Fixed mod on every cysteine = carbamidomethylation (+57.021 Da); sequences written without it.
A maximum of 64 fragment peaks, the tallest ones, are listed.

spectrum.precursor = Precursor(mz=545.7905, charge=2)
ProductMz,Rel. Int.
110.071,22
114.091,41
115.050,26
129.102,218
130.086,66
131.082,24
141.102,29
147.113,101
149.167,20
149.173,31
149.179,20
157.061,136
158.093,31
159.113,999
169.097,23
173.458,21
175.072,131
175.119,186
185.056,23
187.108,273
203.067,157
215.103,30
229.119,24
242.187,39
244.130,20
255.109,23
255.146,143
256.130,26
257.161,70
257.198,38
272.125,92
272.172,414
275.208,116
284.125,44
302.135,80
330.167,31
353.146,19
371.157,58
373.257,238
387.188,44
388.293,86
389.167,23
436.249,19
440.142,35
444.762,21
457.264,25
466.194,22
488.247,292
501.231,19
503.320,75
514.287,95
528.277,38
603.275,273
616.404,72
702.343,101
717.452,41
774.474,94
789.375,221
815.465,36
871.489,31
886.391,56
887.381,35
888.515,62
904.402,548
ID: SDNGTIDIKK, probability 99%
Mods: none
Monoisotopic mass: 1089.5666 Da
Precursor mass error: -0.1 ppm
Intensity explained: 21%
Cleavages seen: 8 of 9
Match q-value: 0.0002
Organism: Fusobacterium nucleatum
Observed mass: 1089.566 Da
Fragment ions:
* 129.102 = y1-H2O
* 130.086 = y1-NH3
* 147.113 = y1
* 175.072 = a2
* 185.056 = b2-H2O
* 203.067 = b2
* 257.198 = y2-H2O
* 275.208 = y2
* 388.293 = y3
* 436.249 = y8-NH3++
* 444.762 = y8++
* 503.320 = y4
* 616.404 = y5
* 717.452 = y6
* 774.474 = y7
* 871.489 = y8-NH3
* 888.515 = y8
Probably co-isolated: SVDSVDSEPR, 2+, precursor 545.76. Ions: y1 175.119, b2 187.108, y2 272.172, b3 302.135, b4 389.167, y4 488.247, y5 603.275, y6 702.343, y7 789.375, y8 904.402

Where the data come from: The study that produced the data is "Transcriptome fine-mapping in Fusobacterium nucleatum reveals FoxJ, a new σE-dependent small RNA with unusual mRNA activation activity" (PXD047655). This sample is of Fusobacterium nucleatum subsp. nucleatum ATCC 23726 origin. The study maps transcript 5' and 3' ends in Fusobacterium nucleatum and characterises FoxJ, a sigma E-dependent small RNA. Proteomics compared cells overexpressing FoxJ from a plasmid with empty-plasmid controls, by analysis of an excised SDS gel band and by label-free total proteome analysis. Recorded for this sample: strain: ATCC 23726; material: cells; genome: NZ_CP028109.1. The proteins had been digested by trypsin. Instrument = Orbitrap Fusion; fragmentation = HCD.